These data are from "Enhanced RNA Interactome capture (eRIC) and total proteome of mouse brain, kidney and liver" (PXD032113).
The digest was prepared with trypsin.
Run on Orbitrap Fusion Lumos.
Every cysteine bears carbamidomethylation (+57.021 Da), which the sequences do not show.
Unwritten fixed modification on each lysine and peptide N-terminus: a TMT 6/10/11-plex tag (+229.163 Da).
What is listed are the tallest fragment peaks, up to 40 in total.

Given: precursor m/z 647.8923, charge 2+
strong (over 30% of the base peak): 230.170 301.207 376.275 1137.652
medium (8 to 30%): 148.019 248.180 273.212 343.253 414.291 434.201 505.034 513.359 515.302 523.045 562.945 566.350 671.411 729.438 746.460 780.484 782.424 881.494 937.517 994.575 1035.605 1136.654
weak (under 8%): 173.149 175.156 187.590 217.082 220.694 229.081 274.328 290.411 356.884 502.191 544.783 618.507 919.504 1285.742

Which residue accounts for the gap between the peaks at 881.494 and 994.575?
The observed gap, 113.081, agrees with the residue mass of leucine or isoleucine (L/I), 113.084.

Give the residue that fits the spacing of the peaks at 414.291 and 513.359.
Observed 99.068, residue mass 99.068, matched to valine (V).

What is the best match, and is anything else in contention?
ALVSEW[Trp->Kynurenin]K
Probability: 90%

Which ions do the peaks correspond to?
376.275 is y1, 566.350 is y2, 782.424 is y4, 881.494 is y5, 994.575 is y6, 301.207 is b1, 414.291 is b2, 513.359 is b3, 729.438 is b5, 919.504 is b6, 273.212 is a1, 230.170 is cleaved tag

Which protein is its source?
DNA damage-binding protein 1 (Ddb1, Q3U1J4), residues 485 to 491.

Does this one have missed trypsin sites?
No, none.